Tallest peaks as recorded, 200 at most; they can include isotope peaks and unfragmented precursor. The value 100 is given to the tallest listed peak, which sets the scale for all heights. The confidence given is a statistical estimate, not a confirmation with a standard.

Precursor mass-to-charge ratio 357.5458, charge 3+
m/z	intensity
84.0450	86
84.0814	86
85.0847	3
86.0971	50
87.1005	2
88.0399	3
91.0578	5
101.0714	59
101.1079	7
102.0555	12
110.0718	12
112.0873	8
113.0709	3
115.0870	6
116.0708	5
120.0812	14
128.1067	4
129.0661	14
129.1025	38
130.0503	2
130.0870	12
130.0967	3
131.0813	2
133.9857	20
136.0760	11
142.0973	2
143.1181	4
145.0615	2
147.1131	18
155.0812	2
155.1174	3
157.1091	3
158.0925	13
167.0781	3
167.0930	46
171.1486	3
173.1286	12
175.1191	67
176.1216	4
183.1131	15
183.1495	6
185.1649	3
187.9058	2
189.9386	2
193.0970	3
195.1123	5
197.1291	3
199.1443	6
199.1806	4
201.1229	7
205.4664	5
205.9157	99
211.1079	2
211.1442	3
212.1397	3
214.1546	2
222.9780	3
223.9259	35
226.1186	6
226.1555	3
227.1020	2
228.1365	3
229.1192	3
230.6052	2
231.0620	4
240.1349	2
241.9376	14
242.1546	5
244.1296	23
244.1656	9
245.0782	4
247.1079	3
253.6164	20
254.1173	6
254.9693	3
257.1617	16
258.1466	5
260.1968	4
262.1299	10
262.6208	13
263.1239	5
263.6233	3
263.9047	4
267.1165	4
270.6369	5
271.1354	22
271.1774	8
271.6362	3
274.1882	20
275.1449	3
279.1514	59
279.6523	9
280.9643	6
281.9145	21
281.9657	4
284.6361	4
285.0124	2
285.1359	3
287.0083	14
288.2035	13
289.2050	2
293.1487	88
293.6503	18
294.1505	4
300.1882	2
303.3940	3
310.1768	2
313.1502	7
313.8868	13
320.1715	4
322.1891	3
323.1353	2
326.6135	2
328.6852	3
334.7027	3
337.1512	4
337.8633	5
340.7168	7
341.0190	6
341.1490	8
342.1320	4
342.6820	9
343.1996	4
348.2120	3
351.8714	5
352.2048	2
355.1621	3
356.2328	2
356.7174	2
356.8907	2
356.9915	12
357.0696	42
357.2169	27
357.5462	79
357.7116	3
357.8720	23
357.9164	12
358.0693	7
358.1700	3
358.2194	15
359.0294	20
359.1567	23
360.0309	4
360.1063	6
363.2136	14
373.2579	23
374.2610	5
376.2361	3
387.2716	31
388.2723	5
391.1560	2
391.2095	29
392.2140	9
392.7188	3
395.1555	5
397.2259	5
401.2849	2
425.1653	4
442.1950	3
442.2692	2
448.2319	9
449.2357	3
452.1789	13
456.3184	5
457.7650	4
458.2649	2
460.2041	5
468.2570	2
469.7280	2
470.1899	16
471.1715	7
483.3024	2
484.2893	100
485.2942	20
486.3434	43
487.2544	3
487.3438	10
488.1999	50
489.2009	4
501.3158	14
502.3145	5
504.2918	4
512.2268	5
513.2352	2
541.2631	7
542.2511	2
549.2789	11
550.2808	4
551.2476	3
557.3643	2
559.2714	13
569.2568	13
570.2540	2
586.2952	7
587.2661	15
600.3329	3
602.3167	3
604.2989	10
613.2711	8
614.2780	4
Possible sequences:
- RYAH[Carbamidomethyl]VVLR	0.90
Chemical formula: C48H79N17O11; Cleavages seen: 7 of 7; Protein: Small ribosomal subunit protein uS13 (RPS18, P62269); Residues: 39-46; Taxon: Homo sapiens; Precursor neutral mass: 1069.616 Da
Fragment ions: imm L/I = 86.0971; imm L/I isotope = 87.1005; imm H = 110.0718; imm R-NH3 = 112.0873; imm Y = 136.0760; y(1)-H2O = 157.1091; y(1)-NH3 = 158.0925; y(1) = 175.1191; y(1) isotope = 176.1216; y(2)-NH3 = 271.1774; b(4)-NH3 2+ = 284.6361; b(4)-NH3 2+ isotope = 285.1359; y(2) = 288.2035; y(2) isotope = 289.2050; b(4) 2+ = 293.1487; b(4) 2+ isotope = 293.6503; b(4) 2+ 2nd isotope = 294.1505; b(2) = 320.1715; y(5) 2+ = 340.7168; b(5) 2+ = 342.6820; precursor-NH3 3+ = 351.8714; precursor-NH3 3+ isotope = 352.2048; precursor 3+ = 357.5462; a(3) = 363.2136; y(6) 2+ = 376.2361; y(3) = 387.2716; y(3) isotope = 388.2723; b(3) = 391.2095; b(3) isotope = 392.2140; y(7) 2+ = 457.7650; y(7) 2+ isotope = 458.2649; y(4) = 486.3434; y(4) isotope = 487.3438

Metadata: Origin (species): Homo sapiens. The sample: material: anti-Flag immunoprecipitate from whole-cell lysate; extract: Flag affinity pull-down, SDS-PAGE gel bands. Proteolytic enzyme: trypsin. Spectra from Q Exactive HF, fragmentation method HCD.